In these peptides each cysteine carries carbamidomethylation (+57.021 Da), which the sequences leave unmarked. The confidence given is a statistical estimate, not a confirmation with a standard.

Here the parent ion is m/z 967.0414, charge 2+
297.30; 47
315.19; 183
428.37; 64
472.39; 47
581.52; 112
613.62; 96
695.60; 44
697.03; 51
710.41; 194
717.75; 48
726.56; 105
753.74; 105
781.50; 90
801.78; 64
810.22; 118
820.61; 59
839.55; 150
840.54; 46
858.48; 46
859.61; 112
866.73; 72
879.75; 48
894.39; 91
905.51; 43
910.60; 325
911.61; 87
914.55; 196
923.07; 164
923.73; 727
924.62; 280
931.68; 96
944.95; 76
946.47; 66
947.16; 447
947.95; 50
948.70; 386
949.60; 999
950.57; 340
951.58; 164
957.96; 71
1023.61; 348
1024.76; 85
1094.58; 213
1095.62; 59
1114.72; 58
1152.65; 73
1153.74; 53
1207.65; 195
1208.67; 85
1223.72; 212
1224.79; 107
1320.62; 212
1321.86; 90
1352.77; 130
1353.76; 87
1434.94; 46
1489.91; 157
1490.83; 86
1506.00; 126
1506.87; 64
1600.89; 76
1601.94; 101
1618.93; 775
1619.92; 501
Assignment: SKVEHEAELALLNALPAK
Est. probability: 99%
Modifications: none
Formula: C86H145N23O27
Theoretical neutral mass: 1932.0680 Da
Bond coverage: 15 of 17
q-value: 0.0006
Protein: Nuclear GTP-binding protein NUG1 (NUG1, P40010)
Residues: 350-367
Measured neutral mass: 1932.068 Da
Order not shown by the fragments: L15-P16, A17-K18
Fragment ions:
- 315.19: y3 or b3
- 428.37: y4
- 581.52: b5
- 710.41: b6
- 726.56: y7
- 781.50: b7
- 810.22: y15^2+ or b15^2+
- 839.55: y8
- 840.54: y8 13C
- 858.48: b16^2+
- 859.61: y16^2+
- 910.60: y9
- 911.61: y9 13C
- 914.55: y17-18^2+
- 923.73: y17^2+
- 1023.61: y10
- 1024.76: y10 13C
- 1094.58: b10
- 1095.62: b10 13C
- 1152.65: y11
- 1153.74: y11 13C
- 1207.65: b11
- 1208.67: b11 13C
- 1223.72: y12
- 1224.79: y12 13C
- 1320.62: b12
- 1352.77: y13
- 1353.76: y13 13C
- 1434.94: b13
- 1489.91: y14
- 1490.83: y14 13C
- 1601.94: b15-17 or y15-17
- 1618.93: y15
- 1619.92: y15 13C

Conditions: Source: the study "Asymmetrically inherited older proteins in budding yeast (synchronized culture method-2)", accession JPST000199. The origin of the sample is Saccharomyces cerevisiae. Conditions of this sample: run type: fraction series; material: mother cells; time: one synchronized cell cycle from virgin G1 cells; fraction: 10. The protein sample was treated with trypsin for digestion. Instrument = LTQ Orbitrap. Fragment masses are of low resolution, good to about 0.5 m/z.